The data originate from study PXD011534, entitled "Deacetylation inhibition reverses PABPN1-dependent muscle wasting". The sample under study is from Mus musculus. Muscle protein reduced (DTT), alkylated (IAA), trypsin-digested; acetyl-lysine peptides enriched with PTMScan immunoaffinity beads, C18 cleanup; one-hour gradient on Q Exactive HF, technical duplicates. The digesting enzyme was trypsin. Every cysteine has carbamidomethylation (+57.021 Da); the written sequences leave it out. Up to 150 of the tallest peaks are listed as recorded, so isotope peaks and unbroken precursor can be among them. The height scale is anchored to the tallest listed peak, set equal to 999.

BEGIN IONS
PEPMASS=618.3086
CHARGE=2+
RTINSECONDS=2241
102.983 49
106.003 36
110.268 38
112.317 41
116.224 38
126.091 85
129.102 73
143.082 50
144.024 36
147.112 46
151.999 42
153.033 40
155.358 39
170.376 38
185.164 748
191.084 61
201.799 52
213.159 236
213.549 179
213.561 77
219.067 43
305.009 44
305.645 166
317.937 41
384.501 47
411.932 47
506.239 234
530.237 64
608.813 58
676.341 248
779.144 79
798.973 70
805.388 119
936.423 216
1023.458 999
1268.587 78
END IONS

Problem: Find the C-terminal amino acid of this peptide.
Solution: Lysine (K)

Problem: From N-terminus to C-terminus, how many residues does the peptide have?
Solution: Peptide length = 11 residues.

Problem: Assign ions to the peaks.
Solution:
- immonium K(ac)-17, 126.091
- y1-18, 129.102
- y1, 147.112
- a2, 185.164
- b2, 213.159
- y5, 506.239
- y6, 676.341
- y7, 805.388
- y8, 936.423
- y9, 1023.458

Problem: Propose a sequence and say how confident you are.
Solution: VISMEK[+42.0106]GGNMK (secure)

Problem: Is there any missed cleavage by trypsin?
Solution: Zero.

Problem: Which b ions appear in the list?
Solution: b2.

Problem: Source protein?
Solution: Creatine kinase S-type, mitochondrial (Ckmt2, Q6P8J7), residues 271 to 281 (not unique: other genes encoding it, 2).

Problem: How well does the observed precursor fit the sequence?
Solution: Against the calculated m/z of 618.3098, the error is -1.9 ppm.